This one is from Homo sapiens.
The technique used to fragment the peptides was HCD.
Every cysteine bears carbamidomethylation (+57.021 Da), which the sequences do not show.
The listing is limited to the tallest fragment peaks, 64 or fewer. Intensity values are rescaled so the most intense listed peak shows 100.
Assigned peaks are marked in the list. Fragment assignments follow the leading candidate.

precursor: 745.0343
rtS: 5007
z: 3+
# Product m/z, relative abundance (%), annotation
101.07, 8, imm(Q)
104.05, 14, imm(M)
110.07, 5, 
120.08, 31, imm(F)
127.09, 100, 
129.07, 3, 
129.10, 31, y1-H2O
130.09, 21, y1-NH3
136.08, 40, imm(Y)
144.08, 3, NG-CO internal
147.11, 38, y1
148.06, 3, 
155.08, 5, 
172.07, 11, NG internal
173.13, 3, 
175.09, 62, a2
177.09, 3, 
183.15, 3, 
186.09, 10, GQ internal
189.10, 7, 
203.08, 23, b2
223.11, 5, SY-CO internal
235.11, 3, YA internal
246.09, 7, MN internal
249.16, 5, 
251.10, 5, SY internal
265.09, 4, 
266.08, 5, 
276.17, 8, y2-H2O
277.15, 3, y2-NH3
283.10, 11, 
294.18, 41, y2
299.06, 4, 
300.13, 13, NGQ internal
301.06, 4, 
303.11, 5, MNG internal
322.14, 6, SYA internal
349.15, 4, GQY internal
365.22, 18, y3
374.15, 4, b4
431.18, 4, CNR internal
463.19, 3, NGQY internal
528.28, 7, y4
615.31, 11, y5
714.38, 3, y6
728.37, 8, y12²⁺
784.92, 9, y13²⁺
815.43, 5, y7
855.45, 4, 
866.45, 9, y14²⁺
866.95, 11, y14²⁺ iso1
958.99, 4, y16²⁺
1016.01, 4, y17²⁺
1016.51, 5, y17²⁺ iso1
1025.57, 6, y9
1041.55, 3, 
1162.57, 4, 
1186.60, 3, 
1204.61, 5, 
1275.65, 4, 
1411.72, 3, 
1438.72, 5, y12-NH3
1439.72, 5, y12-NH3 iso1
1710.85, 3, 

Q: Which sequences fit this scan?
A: {"AMNGQYLCNRPITVSYAFK": "99%"}

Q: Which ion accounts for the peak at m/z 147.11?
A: Peak m/z 147.11 -> y1: the last residue (K), charge 1+.